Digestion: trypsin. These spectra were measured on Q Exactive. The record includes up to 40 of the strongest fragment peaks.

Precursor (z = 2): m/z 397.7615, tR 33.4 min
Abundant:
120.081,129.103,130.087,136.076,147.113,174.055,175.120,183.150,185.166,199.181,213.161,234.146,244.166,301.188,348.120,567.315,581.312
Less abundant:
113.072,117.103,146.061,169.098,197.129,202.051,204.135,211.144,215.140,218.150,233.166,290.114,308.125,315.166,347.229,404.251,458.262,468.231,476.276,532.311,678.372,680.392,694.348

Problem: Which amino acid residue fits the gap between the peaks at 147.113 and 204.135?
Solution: With a residue mass of 57.021, glycine (G) matches the gap of 57.022.

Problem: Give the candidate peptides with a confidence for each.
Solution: IVAPIPGK, probability 0.90

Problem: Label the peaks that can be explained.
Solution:
y1-H2O: 129.103
y1-NH3: 130.087
y1: 147.113
a2: 185.166
y2: 204.135
b2: 213.161
y3: 301.188

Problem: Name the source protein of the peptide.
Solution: FtsK/SpoIIIE family protein (TPHV1_30172, A0A0B7GXG1, Treponema phagedenis), residues 714 to 721; it is shared, with other genes numbering 5.

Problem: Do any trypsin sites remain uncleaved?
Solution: None were missed.

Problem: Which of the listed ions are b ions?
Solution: b2.